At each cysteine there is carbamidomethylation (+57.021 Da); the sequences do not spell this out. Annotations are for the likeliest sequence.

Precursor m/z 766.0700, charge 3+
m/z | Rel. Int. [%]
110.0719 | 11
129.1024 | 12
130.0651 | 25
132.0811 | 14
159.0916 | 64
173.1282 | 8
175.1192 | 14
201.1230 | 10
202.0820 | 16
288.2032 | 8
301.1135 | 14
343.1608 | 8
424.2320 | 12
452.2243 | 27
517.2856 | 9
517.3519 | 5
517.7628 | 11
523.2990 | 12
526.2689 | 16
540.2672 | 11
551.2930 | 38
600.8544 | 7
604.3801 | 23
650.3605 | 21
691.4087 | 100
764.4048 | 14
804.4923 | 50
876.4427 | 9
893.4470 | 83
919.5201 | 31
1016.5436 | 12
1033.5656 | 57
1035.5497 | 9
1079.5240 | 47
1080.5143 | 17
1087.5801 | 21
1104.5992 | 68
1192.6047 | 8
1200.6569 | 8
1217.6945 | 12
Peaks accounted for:
175.1192 → y1 +R
288.2032 → y2 +I
604.3801 → y5 +STK
691.4087 → y6 +S
804.4923 → y7 +I
919.5201 → y8 +D
1033.5656 → y9 +N
517.2856 → y9^2
1104.5992 → y10 +A
1217.6945 → y11 +I
202.0820 → b2 +SN
452.2243 → b4 +IH
551.2930 → b5 +V
650.3605 → b6 +V
764.4048 → b7 +N
893.4470 → b8 +E
1079.5240 → b9 +W
540.2672 → b9^2
1192.6047 → b10 +I
1016.5436 → y9-17
1087.5801 → y10-17
1200.6569 → y11-17
424.2320 → a4
523.2990 → a5
173.1282 → internal-IS-28
201.1230 → internal-IS
301.1135 → internal-AND
343.1608 → internal-VNE
110.0719 → H immonium
159.0916 → W immonium
Top candidate: SNIHVVNEWIANDISSTKIR
Confidence: 0.99
Mods: none; Calculated monoisotopic mass: 2295.1971 Da; Mass error: -3.9 ppm; Matched intensity: 87%; Bond coverage: 15 of 19; Protein's organism: Homo sapiens; Order taken from the database: S1-N2, I3-H4, S16-K18

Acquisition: Organism: Homo sapiens. Proteins were cut into peptides with trypsin. Tandem mass spectra were obtained by HCD.